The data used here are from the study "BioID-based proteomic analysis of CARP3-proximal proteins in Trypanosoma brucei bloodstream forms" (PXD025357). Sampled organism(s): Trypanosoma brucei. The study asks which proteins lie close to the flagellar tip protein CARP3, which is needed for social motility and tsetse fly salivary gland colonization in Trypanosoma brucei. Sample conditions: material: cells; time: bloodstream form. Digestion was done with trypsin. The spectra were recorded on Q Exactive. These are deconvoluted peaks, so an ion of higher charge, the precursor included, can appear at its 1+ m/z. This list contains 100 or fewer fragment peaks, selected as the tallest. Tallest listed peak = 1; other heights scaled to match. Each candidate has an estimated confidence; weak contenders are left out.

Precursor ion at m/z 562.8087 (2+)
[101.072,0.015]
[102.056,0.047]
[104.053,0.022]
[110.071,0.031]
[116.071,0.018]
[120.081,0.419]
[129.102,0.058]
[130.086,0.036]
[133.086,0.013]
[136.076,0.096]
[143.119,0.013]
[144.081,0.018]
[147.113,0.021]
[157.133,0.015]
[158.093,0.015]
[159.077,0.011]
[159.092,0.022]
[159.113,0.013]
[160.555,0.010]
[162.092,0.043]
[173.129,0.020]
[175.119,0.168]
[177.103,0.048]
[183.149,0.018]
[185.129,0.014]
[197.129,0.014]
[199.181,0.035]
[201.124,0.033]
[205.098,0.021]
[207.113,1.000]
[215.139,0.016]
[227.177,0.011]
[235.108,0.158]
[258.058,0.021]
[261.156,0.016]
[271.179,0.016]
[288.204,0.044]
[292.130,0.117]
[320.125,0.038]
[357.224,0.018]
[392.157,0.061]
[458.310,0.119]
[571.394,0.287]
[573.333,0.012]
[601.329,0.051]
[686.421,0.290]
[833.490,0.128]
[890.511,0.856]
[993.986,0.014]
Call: SFGFDLGLLR
Probability correct: 0.99
Alternatives: nothing close
Modified residues: none
Chemical formula: C53H81N13O14
Precursor error: +0.2 ppm
Protein match: RNA cytidine acetyltransferase (Tb05.3C6.740, Q582B4)
Residues: 769-778
Peak annotations: 175.119 -> y1 | 288.204 -> y2 | 458.310 -> y4 | 571.394 -> y5 | 686.421 -> y6 | 833.490 -> y7 | 890.511 -> y8 | 235.108 -> b2 | 292.130 -> b3 | 158.093 -> y1-NH3 | 271.179 -> y2-NH3 | 207.113 -> a2 | 177.103 -> internal FG-CO | 199.181 -> internal LL-CO | 205.098 -> internal FG | 227.177 -> internal LL | 320.125 -> internal GFD | 120.081 -> Imm-F